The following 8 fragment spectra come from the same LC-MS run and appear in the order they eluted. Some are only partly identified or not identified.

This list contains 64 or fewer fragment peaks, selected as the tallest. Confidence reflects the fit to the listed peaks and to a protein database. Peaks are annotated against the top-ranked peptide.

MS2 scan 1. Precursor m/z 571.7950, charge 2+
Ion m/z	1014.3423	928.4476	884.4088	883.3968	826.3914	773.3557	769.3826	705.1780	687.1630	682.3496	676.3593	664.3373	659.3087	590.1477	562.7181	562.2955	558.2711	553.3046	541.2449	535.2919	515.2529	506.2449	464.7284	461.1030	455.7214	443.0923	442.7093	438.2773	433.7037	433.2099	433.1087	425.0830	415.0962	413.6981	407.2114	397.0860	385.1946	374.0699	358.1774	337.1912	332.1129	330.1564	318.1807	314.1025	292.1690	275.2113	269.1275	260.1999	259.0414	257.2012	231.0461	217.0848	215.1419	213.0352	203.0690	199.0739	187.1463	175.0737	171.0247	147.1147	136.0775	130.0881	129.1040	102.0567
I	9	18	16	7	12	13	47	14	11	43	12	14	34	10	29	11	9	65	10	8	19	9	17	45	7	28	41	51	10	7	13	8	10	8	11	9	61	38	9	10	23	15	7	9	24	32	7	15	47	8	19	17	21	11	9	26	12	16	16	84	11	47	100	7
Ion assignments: none made
Plausible peptides: unassigned
Neutral mass: 1141.575 Da

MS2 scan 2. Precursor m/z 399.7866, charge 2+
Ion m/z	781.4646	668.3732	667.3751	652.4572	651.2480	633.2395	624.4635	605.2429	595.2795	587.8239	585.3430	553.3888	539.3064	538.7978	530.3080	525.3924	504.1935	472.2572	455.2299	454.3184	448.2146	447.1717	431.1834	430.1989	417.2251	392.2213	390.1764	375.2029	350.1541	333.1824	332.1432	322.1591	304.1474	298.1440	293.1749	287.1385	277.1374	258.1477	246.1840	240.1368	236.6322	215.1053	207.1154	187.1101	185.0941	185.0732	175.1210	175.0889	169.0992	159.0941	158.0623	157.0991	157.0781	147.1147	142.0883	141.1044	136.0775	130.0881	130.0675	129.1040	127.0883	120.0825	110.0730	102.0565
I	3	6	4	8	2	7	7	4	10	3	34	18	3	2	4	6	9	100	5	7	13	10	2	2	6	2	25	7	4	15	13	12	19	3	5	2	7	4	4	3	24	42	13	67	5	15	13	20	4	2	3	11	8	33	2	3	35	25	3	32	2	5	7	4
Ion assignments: 147.1147 is y1 | 246.1840 is y2 | 454.3184 is b4 | 553.3888 is b5 | 652.4572 is b6 | 129.1040 is y1-18 | 130.0881 is y1-17 | 525.3924 is a5 | 624.4635 is a6
Plausible peptides: {"RLIAVVK": 0.25}
Neutral mass: 797.559 Da

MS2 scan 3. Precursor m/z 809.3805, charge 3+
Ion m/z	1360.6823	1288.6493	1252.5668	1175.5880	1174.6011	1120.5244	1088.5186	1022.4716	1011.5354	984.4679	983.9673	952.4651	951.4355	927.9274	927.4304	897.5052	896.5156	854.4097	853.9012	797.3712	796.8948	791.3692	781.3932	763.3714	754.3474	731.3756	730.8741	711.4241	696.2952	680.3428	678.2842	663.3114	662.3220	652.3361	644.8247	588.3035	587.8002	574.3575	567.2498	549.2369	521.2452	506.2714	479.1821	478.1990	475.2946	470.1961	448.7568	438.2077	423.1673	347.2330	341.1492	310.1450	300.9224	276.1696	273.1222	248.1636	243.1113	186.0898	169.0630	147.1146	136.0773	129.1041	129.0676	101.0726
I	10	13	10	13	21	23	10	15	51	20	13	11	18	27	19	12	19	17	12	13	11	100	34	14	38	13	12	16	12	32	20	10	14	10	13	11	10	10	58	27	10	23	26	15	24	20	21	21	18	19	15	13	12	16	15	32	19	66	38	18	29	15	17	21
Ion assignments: none made
Plausible peptides: unassigned
Neutral mass: 2425.120 Da

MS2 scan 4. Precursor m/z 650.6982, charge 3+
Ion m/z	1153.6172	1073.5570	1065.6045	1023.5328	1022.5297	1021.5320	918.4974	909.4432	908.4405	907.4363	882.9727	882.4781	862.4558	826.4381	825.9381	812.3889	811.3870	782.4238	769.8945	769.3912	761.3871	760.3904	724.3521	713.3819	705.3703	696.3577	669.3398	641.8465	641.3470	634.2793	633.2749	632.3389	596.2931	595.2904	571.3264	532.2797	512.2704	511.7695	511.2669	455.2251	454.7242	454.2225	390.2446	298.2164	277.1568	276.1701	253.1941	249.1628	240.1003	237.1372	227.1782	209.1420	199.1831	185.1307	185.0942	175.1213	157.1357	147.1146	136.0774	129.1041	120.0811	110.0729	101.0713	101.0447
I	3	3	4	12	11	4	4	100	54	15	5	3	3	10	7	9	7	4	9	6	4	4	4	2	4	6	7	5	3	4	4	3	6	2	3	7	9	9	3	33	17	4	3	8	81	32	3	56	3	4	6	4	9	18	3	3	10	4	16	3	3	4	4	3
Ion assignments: none made
Plausible peptides: unassigned
Neutral mass: 1949.073 Da

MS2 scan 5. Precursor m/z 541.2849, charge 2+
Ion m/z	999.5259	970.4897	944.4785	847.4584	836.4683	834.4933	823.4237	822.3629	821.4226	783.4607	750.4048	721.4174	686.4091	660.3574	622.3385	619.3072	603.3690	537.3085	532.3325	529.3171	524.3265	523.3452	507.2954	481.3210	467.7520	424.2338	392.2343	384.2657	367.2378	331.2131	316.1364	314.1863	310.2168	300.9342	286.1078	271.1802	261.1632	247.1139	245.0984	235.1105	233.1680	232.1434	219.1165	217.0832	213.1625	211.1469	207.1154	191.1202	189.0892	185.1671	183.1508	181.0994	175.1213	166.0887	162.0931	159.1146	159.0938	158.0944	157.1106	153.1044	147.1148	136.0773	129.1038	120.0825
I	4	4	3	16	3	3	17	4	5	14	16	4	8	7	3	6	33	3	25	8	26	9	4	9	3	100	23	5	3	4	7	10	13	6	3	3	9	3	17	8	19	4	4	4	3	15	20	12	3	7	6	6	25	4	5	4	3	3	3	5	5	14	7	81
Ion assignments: 175.1213 is y1 | 532.3325 is y4 | 603.3690 is y5 | 750.4048 is y6 | 847.4584 is y7 | 424.2338 is y7^2+ | 467.7520 is y8^2+ | 235.1105 is b2 | 157.1106 is y1-18 | 158.0944 is y1-17 | 686.4091 is y6-64 | 783.4607 is y7-64 | 392.2343 is y7-64^2+ | 207.1154 is a2 | 183.1508 is internal PL-28 | 211.1469 is internal PL | 233.1680 is internal LF-28 | 245.0984 is internal PM(ox) | 261.1632 is internal LF | 316.1364 is internal PM(ox)A | 120.0825 is F immonium
Plausible peptides: {"FSPM(ox)APLFR": 0.95}
Error: +11.6 ppm
Neutral mass: 1080.555 Da

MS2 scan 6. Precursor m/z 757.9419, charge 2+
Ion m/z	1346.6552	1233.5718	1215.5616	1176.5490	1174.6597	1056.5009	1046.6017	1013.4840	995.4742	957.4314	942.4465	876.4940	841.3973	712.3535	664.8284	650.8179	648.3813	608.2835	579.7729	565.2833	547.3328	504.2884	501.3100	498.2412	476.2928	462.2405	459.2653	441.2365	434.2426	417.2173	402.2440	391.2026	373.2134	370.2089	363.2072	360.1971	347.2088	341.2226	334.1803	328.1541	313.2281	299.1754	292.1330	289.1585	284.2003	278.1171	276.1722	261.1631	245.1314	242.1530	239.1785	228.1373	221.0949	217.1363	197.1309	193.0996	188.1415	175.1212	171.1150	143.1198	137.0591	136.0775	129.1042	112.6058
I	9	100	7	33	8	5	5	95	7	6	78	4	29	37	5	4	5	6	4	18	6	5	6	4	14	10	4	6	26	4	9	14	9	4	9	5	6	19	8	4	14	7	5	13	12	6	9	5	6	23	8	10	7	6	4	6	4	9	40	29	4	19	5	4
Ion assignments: none made
Plausible peptides: none found
Neutral mass: 1513.869 Da

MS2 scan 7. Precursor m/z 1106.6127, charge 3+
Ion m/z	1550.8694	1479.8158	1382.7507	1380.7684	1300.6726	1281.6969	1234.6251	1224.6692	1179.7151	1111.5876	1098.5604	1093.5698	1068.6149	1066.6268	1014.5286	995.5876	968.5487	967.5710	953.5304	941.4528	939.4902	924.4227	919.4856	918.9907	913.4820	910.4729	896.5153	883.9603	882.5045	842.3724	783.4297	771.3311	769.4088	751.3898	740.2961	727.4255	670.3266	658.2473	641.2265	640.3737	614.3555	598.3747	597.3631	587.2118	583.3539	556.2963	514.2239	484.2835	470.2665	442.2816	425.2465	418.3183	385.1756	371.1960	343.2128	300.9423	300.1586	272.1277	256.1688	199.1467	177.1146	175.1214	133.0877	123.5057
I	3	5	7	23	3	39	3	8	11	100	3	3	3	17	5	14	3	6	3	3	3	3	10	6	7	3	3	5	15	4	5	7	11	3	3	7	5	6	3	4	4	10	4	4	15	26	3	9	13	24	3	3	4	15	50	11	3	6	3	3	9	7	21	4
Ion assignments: none made
Plausible peptides: none found
Neutral mass: 3316.816 Da

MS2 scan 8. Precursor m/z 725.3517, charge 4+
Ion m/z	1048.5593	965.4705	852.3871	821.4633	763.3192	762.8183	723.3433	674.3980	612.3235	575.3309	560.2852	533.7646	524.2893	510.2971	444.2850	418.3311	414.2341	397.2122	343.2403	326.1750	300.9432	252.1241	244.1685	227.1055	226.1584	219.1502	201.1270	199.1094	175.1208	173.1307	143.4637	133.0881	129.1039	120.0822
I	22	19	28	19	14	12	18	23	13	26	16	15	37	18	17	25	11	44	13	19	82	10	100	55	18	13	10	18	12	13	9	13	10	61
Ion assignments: none made
Plausible peptides: no reliable match
Neutral mass: 2897.378 Da

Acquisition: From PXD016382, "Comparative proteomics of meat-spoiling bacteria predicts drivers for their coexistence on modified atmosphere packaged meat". Five meat-spoiling bacteria (Brochothrix thermosphacta and four lactic acid bacteria of the genera Carnobacterium and Leuconostoc) were grown in a meat simulation medium under constant aeration with air, 100% N2, 30% CO2/70% O2 or 30% CO2/70% N2. The study asks how oxygen and carbon dioxide reshape each species' proteome, using label-free quantitative proteomics of exponential-phase cells from triplicate cultures. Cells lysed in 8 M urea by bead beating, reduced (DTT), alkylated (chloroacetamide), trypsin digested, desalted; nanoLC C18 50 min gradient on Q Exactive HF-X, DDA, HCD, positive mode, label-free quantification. Conditions of this sample: material: bacterial cells; medium: meat simulation medium; time: exponential growth phase. Digestion protease: trypsin. The spectra come from Q Exactive HF-X, and fragmentation was by HCD.